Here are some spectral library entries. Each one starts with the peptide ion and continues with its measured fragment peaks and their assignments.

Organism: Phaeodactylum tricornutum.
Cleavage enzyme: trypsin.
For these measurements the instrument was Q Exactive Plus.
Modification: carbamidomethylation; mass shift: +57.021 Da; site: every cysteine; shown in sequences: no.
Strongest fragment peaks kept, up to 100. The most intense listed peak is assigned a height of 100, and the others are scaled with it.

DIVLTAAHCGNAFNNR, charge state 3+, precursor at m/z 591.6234
127.086 (4.4); 129.065 (2.8); 129.102 (23.3); 130.065 (2.7); 130.086 (5.2)
133.043 (2.1) "Imm-C(cam)"; 133.060 (2.3); 136.076 (29.1); 141.066 (5.5); 141.102 (7.5)
143.118 (6.9); 145.097 (4.5) "int(TA-CO)"; 147.113 (8.4); 155.081 (3.5) "int(TA-H2O)"; 156.102 (5.2)
158.093 (3.9) "y1-NH3+"; 159.076 (6.3); 159.091 (3.3); 169.097 (5.1); 169.134 (2.4)
171.112 (2.4); 173.092 (6.2) "int(TA)"; 173.128 (3.5); 175.119 (20.7) "y1+"; 183.113 (6.0)
183.149 (2.6); 185.092 (2.4); 185.128 (2.3); 185.165 (13.6) "int(IV-CO)"; 187.071 (4.4)
187.144 (4.1) "int(LT-CO)"; 192.076 (2.0); 193.096 (4.2); 197.128 (7.1) "int(LT-H2O)"; 200.139 (2.4)
201.123 (100.0) "a2+"; 204.133 (2.3); 209.104 (7.1) "int(AH)"; 213.087 (4.1); 213.159 (8.3) "int(IV)"
215.138 (3.9) "int(LT)"; 216.098 (2.1); 217.081 (2.1); 226.118 (2.5) "int(TAA-H2O)"; 229.118 (39.3) "b2+"
240.134 (2.2); 242.149 (2.0); 244.092 (2.8); 244.129 (2.5) "int(TAA)"; 247.108 (2.2)
249.160 (5.1); 258.145 (2.0); 268.165 (6.8); 270.107 (2.7); 272.172 (2.2)
280.138 (3.0) "int(AAH)"; 282.180 (6.0); 288.203 (3.3); 289.162 (3.2) "y2+"; 296.196 (2.5) "int(VLT-H2O)"
298.097 (3.8) "int(HC)"; 306.660 (3.6); 310.175 (5.8) "b3-H2O+"; 314.208 (3.0) "int(VLT)"; 328.187 (9.2) "b3+"
353.192 (2.9); 381.186 (4.9) "int(TAAH)"; 403.204 (4.0) "y3+"; 417.249 (2.3); 423.259 (2.6) "b4-H2O+"
445.241 (2.1); 466.276 (3.0); 494.273 (2.9); 545.234 (21.4) "y9++"; 550.273 (5.8) "y4+"
580.755 (6.9) "y10++"; 616.273 (6.7) "y11++"; 621.313 (5.0) "y5+"; 651.350 (2.7); 654.320 (2.7)
658.289 (2.9) "y12-NH3++"; 666.796 (12.2) "y12++"; 672.287 (2.2); 714.830 (3.5) "y13-NH3++"; 723.336 (9.8) "y13++"
735.356 (4.5) "y6+"; 736.375 (3.1); 753.387 (2.6); 764.356 (2.4) "y14-NH3++"; 772.870 (5.8) "y14++"
792.372 (23.0) "y7+"; 798.420 (3.3); 867.436 (2.7); 935.380 (4.1) "y8-NH3+"; 952.404 (34.9) "y8+"
1072.441 (2.0) "y9-NH3+"; 1089.465 (14.3) "y9+"; 1160.506 (7.5) "y10+"; 1231.535 (2.4) "y11+"; 1332.589 (2.1) "y12+"
ID confidence: firm

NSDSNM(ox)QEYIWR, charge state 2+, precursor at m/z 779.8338
110.071 (6.0); 115.050 (6.5); 115.087 (20.3); 120.081 (7.8); 129.066 (8.9)
129.102 (34.9); 130.086 (5.3); 136.075 (23.0) "Imm-Y"; 141.102 (4.2); 143.081 (26.6)
143.118 (21.7); 147.112 (10.4); 157.060 (20.2); 158.092 (7.7) "y1-NH3+"; 159.091 (6.3) "Imm-W"
167.044 (6.0); 169.096 (9.6); 171.112 (6.5); 174.087 (29.4) "a2+"; 175.071 (5.6) "int(SD-CO)"
175.119 (76.9) "y1+"; 181.060 (4.1); 183.112 (5.1); 184.071 (14.9) "b2-H2O+"; 185.055 (18.6) "b2-NH3+"
185.070 (2.7); 185.165 (3.7); 197.127 (2.2); 198.086 (2.2); 200.139 (4.9)
201.122 (3.8); 202.082 (55.9) "b2+"; 203.066 (11.9) "int(SD)"; 214.118 (16.9); 216.097 (2.5)
228.133 (2.6); 254.076 (4.4); 258.109 (4.3) "int(QE)"; 258.145 (2.1); 262.084 (4.0) "int(NM(ox))"
272.088 (3.7) "int(SDS-H2O)"; 276.100 (4.3) "int(M(ox)Q)"; 281.087 (3.9); 282.071 (8.7); 284.195 (4.2)
285.194 (6.0); 286.139 (11.0); 290.099 (2.4) "int(SDS)"; 299.099 (14.2) "b3-H2O+"; 300.081 (11.7) "b3-NH3+"
300.158 (2.5); 317.108 (13.6) "b3+"; 344.171 (15.9) "y2-NH3+"; 359.117 (2.2); 361.197 (100.0) "y2+"
369.106 (2.4); 385.209 (2.4); 386.130 (6.8) "b4-H2O+"; 387.113 (2.2) "b4-NH3+"; 404.141 (5.4) "b4+"
421.172 (2.4) "int(QEY)"; 464.142 (4.6) "int(DSNM(ox))"; 474.282 (55.8) "y3+"; 483.145 (4.6); 484.130 (4.4)
497.284 (2.1); 498.285 (6.2); 500.172 (3.8) "b5-H2O+"; 501.158 (5.7) "b5-NH3+"; 503.726 (4.0)
521.243 (3.7) "y7++"; 567.168 (4.0); 584.194 (2.2); 630.181 (2.3); 631.165 (2.2)
637.345 (68.7) "y4+"; 648.199 (6.5); 665.219 (4.0) "b6+"; 722.310 (2.1); 748.375 (6.9) "y5-H2O+"
752.438 (5.3); 762.347 (2.5); 766.386 (46.4) "y5+"; 876.430 (6.6) "y6-H2O+"; 877.421 (19.4) "y6-NH3+"
894.445 (53.2) "y6+"; 960.448 (7.0); 977.484 (25.8) "y7-CH4SO+"; 1041.479 (18.2) "y7+"; 1074.509 (4.8)
1091.523 (24.6) "y8-CH4SO+"; 1155.526 (11.1) "y8+"; 1161.528 (4.2); 1175.565 (4.1); 1178.557 (32.0) "y9-CH4SO+"
1242.551 (12.1) "y9+"; 1276.566 (6.1); 1293.581 (19.1) "y10-CH4SO+"; 1357.577 (9.5) "y10+"; 1390.596 (2.6)
ID confidence: firm

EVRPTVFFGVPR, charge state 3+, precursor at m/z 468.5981
102.055 (1.0) "a1+"; 103.054 (3.9); 110.071 (3.5); 112.087 (2.6) "Imm-R-NH3"; 115.086 (2.6)
116.070 (1.0); 120.080 (100.0) "Imm-F"; 129.102 (6.4) "int(GV-CO)"; 130.065 (1.3); 130.086 (1.4)
132.080 (1.6); 136.075 (6.5); 140.081 (1.9); 143.117 (2.9); 147.112 (1.6)
157.097 (1.2) "int(GV)"; 158.092 (2.3) "y1-NH3+"; 159.091 (4.5); 170.059 (3.5); 171.112 (2.6)
175.118 (11.1) "y1+"; 177.101 (1.5) "int(FG-CO)"; 183.112 (1.7); 183.149 (1.3); 197.128 (1.2) "int(VP)"
201.122 (2.6) "a2+"; 205.096 (1.7) "int(FG)"; 212.138 (1.8); 213.086 (1.4); 215.113 (1.8)
219.148 (1.8); 223.107 (3.8); 229.118 (1.3) "b2+"; 244.165 (1.5); 251.149 (2.0)
255.144 (14.0) "y2-NH3+"; 260.155 (1.0); 267.148 (4.1) "int(FF-CO)"; 272.170 (10.8) "y2+"; 276.166 (4.1)
287.170 (1.2); 288.168 (1.1) "y5++"; 295.142 (1.2) "int(FF)"; 304.162 (1.2) "int(FGV)"; 331.203 (1.2)
352.164 (1.3) "int(FFG)"; 361.197 (1.1); 367.207 (2.8) "b3-H2O+"; 371.239 (2.6) "y3+"; 385.217 (2.9) "b3+"
388.228 (7.6); 428.260 (35.3) "y4+"; 437.227 (1.0); 451.226 (5.0); 487.295 (1.5)
488.242 (1.8); 539.293 (1.4); 544.318 (6.5); 547.297 (2.0); 555.323 (1.5) "a5+"
565.307 (6.1) "b5-H2O+"; 575.328 (22.9) "y5+"; 582.296 (1.1); 583.319 (6.1) "b5+"; 600.297 (2.3)
610.364 (1.5); 620.346 (1.0); 636.381 (3.5); 638.362 (3.2); 654.390 (13.9) "a6+"
664.374 (4.6) "b6-H2O+"; 682.384 (13.9) "b6+"; 689.373 (2.2); 691.381 (1.8); 713.378 (2.3)
722.395 (6.2) "y6+"; 766.423 (1.3); 783.447 (1.5); 801.458 (6.4) "a7+"; 811.446 (2.1) "b7-H2O+"
829.451 (6.2) "b7+"
ID confidence: firm